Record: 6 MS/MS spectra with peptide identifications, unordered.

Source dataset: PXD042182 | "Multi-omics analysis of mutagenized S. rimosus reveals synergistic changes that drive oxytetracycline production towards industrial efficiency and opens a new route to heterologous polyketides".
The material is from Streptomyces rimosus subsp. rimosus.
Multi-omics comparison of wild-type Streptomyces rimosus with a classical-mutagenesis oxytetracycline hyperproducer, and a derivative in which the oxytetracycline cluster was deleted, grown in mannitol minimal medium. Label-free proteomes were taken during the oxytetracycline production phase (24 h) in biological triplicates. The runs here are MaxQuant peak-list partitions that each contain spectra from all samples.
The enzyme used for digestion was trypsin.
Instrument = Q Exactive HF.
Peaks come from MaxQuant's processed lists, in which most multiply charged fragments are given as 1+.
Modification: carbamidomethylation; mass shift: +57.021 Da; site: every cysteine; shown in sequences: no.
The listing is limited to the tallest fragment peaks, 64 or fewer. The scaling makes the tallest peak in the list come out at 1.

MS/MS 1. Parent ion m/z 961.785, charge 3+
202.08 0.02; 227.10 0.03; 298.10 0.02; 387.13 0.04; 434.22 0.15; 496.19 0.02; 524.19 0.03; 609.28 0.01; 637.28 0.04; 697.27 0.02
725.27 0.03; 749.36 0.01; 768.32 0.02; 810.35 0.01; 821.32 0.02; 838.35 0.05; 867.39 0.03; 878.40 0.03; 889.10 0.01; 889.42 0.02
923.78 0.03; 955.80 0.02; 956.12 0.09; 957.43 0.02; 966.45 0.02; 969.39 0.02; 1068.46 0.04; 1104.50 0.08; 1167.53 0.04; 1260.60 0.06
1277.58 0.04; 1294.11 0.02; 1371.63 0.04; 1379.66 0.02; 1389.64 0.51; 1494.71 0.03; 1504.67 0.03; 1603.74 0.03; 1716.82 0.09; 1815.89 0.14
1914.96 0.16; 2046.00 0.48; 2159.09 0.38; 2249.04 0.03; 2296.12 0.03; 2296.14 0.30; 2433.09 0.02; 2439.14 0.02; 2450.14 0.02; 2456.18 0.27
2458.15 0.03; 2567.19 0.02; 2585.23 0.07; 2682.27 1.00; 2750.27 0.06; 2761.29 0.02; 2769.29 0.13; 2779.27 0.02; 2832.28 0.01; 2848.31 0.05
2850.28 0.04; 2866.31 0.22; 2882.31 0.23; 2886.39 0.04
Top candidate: NSPECHLMVVLVDERPEEVTDMQR, confident
What each peak is: b2 = 202.08 | internal PE = 227.10 | internal CH = 298.10 | internal PEC = 387.13 | y3 = 434.22 | internal PECH = 524.19 | internal PECHL = 637.28 | a6 = 697.27 | b6 = 725.27 | y6 = 749.36 | internal PECHLM = 768.32 | a7 = 810.35 | b7-NH3 = 821.32 | b7 = 838.35 | y7 = 878.40 | prec-NH3(3+) = 956.12 | b8 = 969.39 | b9 = 1068.46 | y9 = 1104.50 | b10 = 1167.53 | y10 = 1260.60 | y11-H2O = 1371.63 | y11 = 1389.64 | b13 = 1494.71 | y12 = 1504.67 | y13 = 1603.74 | y14 = 1716.82 | y15 = 1815.89 | y16 = 1914.96 | y17 = 2046.00 | y18 = 2159.09 | y19 = 2296.14 | b21-NH3 = 2433.09 | y20-NH3 = 2439.14 | b21 = 2450.14 | y20 = 2456.18 | y21-H2O = 2567.19 | y21 = 2585.23 | y22 = 2682.27 | y23 = 2769.29

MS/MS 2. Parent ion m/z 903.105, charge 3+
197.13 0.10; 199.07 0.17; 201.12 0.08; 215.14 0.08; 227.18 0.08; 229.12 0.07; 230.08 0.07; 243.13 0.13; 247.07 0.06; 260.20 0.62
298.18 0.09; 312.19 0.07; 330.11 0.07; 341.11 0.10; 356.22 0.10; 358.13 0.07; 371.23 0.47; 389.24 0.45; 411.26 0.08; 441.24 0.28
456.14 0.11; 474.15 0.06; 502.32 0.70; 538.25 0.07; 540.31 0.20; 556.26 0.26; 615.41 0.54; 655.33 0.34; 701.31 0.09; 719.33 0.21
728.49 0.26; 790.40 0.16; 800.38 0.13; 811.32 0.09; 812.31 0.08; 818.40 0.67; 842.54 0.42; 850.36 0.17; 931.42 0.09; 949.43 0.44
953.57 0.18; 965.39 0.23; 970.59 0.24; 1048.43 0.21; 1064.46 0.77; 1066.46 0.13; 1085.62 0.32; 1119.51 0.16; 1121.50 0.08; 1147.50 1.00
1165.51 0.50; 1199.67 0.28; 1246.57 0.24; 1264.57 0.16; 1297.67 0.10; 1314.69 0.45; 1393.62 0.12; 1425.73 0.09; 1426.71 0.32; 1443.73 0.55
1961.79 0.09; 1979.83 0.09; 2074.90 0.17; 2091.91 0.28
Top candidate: VPTLEDYMDTVEDNDQNLLLEIK, fairly confident or PVTLEDYMDTVEDNDQNLLLEIK, doubtful
The peaks leave doubt about the order of one residue pair.
What each peak is (top candidate): b2 = 197.13 | internal TV = 201.12 | internal TL = 215.14 | internal LL = 227.18 | internal VE = 229.12 | internal DN = 230.08 | internal LE = 243.13 | internal MD = 247.07 | y2 = 260.20 | b3 = 298.18 | internal PTL = 312.19 | y3-H2O = 371.23 | y3 = 389.24 | b4 = 411.26 | internal PTLE = 441.24 | internal EDND = 474.15 | y4 = 502.32 | b5 = 540.31 | internal PTLED = 556.26 | y5 = 615.41 | b6 = 655.33 | internal PTLEDY = 719.33 | y6 = 728.49 | a7 = 790.40 | b7-H2O = 800.38 | b7 = 818.40 | y7 = 842.54 | b8-H2O = 931.42 | b8 = 949.43 | y8-NH3 = 953.57 | y8 = 970.59 | b9 = 1064.46 | y9 = 1085.62 | b10-H2O = 1147.50 | b10 = 1165.51 | y10 = 1199.67 | b11-H2O = 1246.57 | b11 = 1264.57 | y11-NH3 = 1297.67 | y11 = 1314.69 | b12 = 1393.62 | y12-H2O = 1425.73 | y12-NH3 = 1426.71 | y12 = 1443.73 | b17 = 1979.83 | b18-H2O = 2074.90

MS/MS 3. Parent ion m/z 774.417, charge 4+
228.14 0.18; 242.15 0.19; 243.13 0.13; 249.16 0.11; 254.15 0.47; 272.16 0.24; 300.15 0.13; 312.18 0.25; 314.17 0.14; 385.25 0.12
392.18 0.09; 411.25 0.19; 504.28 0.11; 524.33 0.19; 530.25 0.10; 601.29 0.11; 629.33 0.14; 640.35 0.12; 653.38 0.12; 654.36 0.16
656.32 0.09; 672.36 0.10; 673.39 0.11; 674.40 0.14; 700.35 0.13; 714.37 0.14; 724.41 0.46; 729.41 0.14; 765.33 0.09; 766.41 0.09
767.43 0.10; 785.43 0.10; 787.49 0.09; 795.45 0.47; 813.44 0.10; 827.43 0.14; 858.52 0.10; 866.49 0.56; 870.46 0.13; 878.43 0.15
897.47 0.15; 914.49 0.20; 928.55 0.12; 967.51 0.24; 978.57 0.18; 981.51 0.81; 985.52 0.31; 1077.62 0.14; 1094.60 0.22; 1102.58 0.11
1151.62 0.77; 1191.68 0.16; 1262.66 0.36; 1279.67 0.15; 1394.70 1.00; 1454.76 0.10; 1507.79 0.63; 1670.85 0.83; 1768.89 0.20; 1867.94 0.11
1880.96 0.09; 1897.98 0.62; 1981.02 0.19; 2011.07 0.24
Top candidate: ASILADTLEAVIGAVYLDQGLDAAAELVHR, confident
What each peak is: internal GAV = 228.14 | internal IGA = 242.15 | internal LE = 243.13 | b3-H2O = 254.15 | b3 = 272.16 | internal LAD = 300.15 | y2 = 312.18 | internal LEA = 314.17 | b4 = 385.25 | internal YLD = 392.18 | y3 = 411.25 | y4 = 524.33 | y5 = 653.38 | b7 = 672.36 | y6 = 724.41 | b8-H2O = 767.43 | y7 = 795.45 | y8 = 866.49 | b9 = 914.49 | b10-H2O = 967.51 | y9 = 981.51 | b10 = 985.52 | y10 = 1094.60 | y11 = 1151.62 | y12 = 1279.67 | y13 = 1394.70 | y14 = 1507.79 | y15 = 1670.85 | y18-NH3 = 1880.96 | y18 = 1897.98 | y19 = 2011.07

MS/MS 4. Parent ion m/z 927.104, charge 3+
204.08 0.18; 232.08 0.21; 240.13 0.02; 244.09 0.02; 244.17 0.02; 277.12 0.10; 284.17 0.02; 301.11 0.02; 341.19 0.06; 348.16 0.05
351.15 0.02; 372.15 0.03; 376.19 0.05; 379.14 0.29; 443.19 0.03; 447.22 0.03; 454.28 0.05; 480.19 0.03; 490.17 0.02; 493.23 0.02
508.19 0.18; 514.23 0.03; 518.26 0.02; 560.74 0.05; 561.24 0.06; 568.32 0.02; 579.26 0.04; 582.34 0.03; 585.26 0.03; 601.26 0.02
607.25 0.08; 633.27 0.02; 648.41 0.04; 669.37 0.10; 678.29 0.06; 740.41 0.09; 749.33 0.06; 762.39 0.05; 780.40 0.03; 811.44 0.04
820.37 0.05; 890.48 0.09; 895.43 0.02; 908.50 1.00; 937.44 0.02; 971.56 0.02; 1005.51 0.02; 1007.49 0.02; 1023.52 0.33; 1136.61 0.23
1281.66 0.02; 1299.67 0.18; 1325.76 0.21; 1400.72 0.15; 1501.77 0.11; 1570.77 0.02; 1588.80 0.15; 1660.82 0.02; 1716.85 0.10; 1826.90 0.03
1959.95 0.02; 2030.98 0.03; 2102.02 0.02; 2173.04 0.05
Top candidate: CAFEVAAADQGASTTYLDPAASQIGHK, confident
What each peak is: a2 = 204.08 | b2 = 232.08 | internal PAA = 240.13 | internal DQ = 244.09 | internal FE = 277.12 | y2 = 284.17 | internal DQG = 301.11 | y3 = 341.19 | internal AFE = 348.16 | a3 = 351.15 | internal ADQG = 372.15 | internal FEV = 376.19 | b3 = 379.14 | internal AFEV = 447.22 | y4 = 454.28 | a4 = 480.19 | internal TYLD = 493.23 | b4 = 508.19 | a5 = 579.26 | y5 = 582.34 | b5 = 607.25 | y6 = 669.37 | b6 = 678.29 | y7 = 740.41 | b7 = 749.33 | y8 = 811.44 | b8 = 820.37 | y9-H2O = 890.48 | y9 = 908.50 | y10-H2O = 1005.51 | y10 = 1023.52 | y11 = 1136.61 | y12-H2O = 1281.66 | y12 = 1299.67 | y13 = 1400.72 | y14 = 1501.77 | y15 = 1588.80 | y17 = 1716.85 | y18-H2O = 1826.90 | y19 = 1959.95 | y20 = 2030.98 | y21 = 2102.02 | y22 = 2173.04

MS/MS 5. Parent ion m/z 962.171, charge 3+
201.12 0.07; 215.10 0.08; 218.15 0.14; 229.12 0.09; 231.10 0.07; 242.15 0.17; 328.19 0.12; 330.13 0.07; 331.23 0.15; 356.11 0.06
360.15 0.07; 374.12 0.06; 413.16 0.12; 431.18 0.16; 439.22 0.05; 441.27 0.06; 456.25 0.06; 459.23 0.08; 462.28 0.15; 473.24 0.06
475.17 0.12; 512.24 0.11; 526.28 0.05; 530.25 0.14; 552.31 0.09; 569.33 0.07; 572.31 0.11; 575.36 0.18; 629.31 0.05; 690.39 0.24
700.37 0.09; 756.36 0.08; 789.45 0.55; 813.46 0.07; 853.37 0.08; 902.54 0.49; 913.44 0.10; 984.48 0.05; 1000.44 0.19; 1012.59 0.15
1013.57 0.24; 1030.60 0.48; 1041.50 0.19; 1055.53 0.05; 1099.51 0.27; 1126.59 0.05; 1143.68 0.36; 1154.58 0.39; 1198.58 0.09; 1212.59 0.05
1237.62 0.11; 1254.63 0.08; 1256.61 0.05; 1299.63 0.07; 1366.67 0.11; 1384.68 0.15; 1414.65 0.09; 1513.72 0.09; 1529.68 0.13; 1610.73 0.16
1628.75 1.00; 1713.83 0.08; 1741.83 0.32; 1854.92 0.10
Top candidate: VDDTVVFHQLTEEDIIQIVDLMIAK, confident
What each peak is: y2-NH3 = 201.12 | b2 = 215.10 | y2 = 218.15 | internal DI = 229.12 | internal TE = 231.10 | internal QL = 242.15 | internal IVD = 328.19 | b3 = 330.13 | y3 = 331.23 | internal EED-H2O = 356.11 | internal EED = 374.12 | b4-H2O = 413.16 | b4 = 431.18 | internal IVDL = 441.27 | internal QIVD = 456.25 | internal VDLM = 459.23 | y4 = 462.28 | internal DLMI = 473.24 | internal TEED = 475.17 | b5-H2O = 512.24 | internal FHQL = 526.28 | b5 = 530.25 | y5 = 575.36 | b6 = 629.31 | y6 = 690.39 | y7 = 789.45 | y8 = 902.54 | b8 = 913.44 | y9-H2O = 1012.59 | y9-NH3 = 1013.57 | y9 = 1030.60 | b9 = 1041.50 | a10 = 1126.59 | y10 = 1143.68 | b10 = 1154.58 | b11-H2O = 1237.62 | b12-H2O = 1366.67 | b12 = 1384.68 | b13 = 1513.72 | b14-H2O = 1610.73 | b14 = 1628.75 | a15 = 1713.83 | b15 = 1741.83 | b16 = 1854.92

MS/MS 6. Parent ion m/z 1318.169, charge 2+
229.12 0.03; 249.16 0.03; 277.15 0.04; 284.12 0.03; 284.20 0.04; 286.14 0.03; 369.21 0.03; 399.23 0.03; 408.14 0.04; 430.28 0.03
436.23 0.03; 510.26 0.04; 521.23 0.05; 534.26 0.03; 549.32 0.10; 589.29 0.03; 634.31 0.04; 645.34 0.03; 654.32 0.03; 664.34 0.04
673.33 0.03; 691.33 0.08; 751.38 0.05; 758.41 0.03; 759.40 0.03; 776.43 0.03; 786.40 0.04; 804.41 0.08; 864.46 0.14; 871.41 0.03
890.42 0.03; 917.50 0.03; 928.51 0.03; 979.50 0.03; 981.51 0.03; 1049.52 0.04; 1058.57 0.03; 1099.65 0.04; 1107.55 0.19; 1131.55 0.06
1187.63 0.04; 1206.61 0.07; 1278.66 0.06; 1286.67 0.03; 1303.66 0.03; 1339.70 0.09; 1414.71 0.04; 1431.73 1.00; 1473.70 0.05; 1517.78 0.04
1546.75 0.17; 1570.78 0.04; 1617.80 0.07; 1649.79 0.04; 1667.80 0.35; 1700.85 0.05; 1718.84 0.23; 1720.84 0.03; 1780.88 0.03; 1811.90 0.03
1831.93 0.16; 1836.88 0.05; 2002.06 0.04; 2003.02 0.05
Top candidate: LYEDLGLLTADPQVGADLSDLFNR, confident
What each peak is: internal DL = 229.12 | a2 = 249.16 | b2 = 277.15 | internal ADP = 284.12 | internal LGL = 284.20 | internal DLG = 286.14 | internal DLGL = 399.23 | internal YED = 408.14 | y3 = 436.23 | b4 = 521.23 | y4 = 549.32 | b5 = 634.31 | y5 = 664.34 | b6-H2O = 673.33 | b6 = 691.33 | y6 = 751.38 | a7 = 776.43 | b7-H2O = 786.40 | b7 = 804.41 | y7 = 864.46 | b8 = 917.50 | y8 = 979.50 | y10 = 1107.55 | y11 = 1206.61 | y13-NH3 = 1414.71 | y13 = 1431.73 | y14 = 1546.75 | y15 = 1617.80 | y16-H2O = 1700.85 | y16 = 1718.84 | y17 = 1831.93